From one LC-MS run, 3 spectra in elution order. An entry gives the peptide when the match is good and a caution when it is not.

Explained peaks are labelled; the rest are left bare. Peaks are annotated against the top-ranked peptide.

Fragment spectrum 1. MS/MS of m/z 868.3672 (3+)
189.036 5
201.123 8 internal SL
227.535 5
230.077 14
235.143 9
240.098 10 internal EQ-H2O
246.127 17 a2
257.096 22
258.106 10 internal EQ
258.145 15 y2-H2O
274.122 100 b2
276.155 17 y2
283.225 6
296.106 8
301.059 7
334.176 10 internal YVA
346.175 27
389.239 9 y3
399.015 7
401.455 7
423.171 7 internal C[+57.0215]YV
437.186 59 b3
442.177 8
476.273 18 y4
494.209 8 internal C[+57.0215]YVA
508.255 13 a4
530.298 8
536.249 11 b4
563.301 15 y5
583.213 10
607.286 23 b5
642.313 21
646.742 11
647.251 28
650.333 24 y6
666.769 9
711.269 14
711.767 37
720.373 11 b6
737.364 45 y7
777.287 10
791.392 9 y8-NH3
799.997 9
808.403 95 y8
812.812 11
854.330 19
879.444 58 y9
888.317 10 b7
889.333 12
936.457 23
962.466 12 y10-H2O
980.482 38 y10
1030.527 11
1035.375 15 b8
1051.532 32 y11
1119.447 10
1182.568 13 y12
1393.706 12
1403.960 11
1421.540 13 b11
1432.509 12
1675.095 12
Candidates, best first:
1. LC[+57.0215]YVALDFEQEMATAASSSSLEK plus an iron(III) ion in place of three protons (+52.911 Da), site not determined (confidence 0.90)

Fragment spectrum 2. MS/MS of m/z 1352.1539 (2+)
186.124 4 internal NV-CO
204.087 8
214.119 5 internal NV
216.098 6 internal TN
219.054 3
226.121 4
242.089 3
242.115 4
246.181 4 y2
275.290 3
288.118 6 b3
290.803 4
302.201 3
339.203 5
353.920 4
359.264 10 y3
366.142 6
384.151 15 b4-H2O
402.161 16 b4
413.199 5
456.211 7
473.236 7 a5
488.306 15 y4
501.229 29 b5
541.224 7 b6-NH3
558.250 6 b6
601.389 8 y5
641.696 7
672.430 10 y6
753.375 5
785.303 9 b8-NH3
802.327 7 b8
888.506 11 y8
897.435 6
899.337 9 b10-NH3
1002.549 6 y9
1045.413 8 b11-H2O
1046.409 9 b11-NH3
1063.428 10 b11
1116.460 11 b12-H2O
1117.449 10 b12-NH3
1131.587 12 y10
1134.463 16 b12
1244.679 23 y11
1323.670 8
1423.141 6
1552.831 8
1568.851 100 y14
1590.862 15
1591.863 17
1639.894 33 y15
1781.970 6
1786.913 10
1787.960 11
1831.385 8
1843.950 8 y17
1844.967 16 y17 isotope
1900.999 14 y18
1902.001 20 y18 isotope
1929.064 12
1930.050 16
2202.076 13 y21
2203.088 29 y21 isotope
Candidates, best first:
1. DATNVGDEGGFAPNILENSEALELVK at M+1 (confidence 0.90)

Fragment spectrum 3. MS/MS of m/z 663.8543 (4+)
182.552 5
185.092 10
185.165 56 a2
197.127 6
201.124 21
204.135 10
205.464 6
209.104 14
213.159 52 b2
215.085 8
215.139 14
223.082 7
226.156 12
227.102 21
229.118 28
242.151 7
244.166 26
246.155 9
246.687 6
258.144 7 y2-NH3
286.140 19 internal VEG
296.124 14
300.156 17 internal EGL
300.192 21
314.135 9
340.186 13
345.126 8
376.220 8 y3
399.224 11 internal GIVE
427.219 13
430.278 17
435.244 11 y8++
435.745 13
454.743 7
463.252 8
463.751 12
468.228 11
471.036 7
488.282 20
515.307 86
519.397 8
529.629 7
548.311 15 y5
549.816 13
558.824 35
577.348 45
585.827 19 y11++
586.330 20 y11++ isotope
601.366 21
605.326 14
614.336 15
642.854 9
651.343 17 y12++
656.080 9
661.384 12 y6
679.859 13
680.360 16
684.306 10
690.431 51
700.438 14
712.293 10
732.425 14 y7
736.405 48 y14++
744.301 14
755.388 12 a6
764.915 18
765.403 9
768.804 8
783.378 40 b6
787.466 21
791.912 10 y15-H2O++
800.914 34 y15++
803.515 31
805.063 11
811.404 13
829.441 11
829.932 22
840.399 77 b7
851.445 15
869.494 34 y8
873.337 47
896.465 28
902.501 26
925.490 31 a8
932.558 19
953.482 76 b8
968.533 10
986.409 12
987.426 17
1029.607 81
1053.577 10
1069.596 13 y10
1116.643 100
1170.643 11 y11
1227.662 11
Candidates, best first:
1. VIH[+57.0215]DNFGIVEGLMTTVHAITATQK (confidence 0.50)
2. [+57.0215]-VIHDNFGIVEGLMTTVHAITATQK (confidence 0.25)
3. something else (confidence 0.25)
The site of the modification is ambiguous.

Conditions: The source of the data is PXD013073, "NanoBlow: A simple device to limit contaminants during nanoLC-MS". The biological material was derived from Mus musculus. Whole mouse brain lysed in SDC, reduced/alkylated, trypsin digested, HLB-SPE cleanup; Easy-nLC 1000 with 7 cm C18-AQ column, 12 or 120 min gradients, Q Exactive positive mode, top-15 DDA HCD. Conditions of this sample: material: brain tryptic digest; dose: 100 ng peptide injected. Proteins were cut into peptides with trypsin. The instrument was Q Exactive, and the fragmentation method was HCD.